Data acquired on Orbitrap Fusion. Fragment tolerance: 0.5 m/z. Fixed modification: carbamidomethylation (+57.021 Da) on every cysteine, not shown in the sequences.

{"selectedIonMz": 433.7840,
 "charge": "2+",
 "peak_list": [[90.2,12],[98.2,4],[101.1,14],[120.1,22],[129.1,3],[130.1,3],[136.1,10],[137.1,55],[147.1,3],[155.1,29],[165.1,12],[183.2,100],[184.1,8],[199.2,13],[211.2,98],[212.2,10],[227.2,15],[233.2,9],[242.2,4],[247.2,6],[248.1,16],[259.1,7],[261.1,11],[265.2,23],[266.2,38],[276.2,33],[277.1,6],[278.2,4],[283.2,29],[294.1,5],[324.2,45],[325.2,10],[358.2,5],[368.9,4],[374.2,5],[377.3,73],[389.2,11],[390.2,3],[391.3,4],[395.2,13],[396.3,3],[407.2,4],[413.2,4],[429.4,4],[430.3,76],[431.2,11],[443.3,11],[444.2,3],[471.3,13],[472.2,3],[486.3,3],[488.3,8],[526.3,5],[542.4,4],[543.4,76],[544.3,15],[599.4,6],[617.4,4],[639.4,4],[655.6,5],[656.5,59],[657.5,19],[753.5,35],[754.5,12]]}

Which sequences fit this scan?
* IPLIFQK[Label:13C(6)15N(2)]: very high, 99%

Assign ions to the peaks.
183.2 a2; 211.2 b2; 430.3 y3; 543.4 y4; 377.3 y6 2+; 656.5 y5; 137.1 y1-H2O; 324.2 b3; 266.2 y2-NH3; 753.5 y6; 283.2 y2; 155.1 y1; 265.2 y2-H2O; 120.1 immonium F; 657.5 y5 M+1; 544.3 y4 M+1; 754.5 y6 M+1; 431.2 y3 M+1; 526.3 y4-NH3; 639.4 y5-NH3; 413.2 y3-NH3

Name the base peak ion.
The peak at m/z 183.2 is a2: the first 2 residues (IP), charge 1+, minus CO.

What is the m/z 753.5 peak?
For m/z 753.5, the assignment is y6: the last 6 residues (PLIFQK), charge 1+.

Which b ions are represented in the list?
b2 and b3.

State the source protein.
Rho GTPase-activating protein 18 (ARHGAP18, Q8N392), residues 342 to 348.